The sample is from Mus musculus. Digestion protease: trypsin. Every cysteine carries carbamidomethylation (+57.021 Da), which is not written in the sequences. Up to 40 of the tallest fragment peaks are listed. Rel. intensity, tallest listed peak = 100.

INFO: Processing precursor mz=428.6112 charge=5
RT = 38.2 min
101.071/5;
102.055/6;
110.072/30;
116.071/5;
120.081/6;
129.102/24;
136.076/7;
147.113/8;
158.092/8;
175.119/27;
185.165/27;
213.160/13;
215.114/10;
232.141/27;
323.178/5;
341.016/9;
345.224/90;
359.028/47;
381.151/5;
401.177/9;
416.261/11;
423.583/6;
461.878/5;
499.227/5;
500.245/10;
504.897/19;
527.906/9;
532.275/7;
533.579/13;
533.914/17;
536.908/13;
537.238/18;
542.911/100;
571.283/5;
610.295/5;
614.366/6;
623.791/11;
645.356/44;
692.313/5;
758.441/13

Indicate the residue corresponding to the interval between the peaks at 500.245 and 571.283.
The spacing of 71.038 matches alanine (A), whose residue mass is 71.037.

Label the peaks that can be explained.
101.071 [immonium Q], 102.055 [a1], 110.072 [immonium H], 158.092 [y1-NH3], 175.119 [y1], 215.114 [y2-NH3], 232.141 [y2], 345.224 [y3], 381.151 [internal HEN], 401.177 [b3], 416.261 [y4], 461.878 [b11+++], 500.245 [b4], 504.897 [b12+++], 542.911 [b13+++], 571.283 [b5], 623.791 [b10++], 692.313 [b11++]

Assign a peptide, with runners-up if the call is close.
1. ERDVAQCHLHHENPALGR - firm, 99%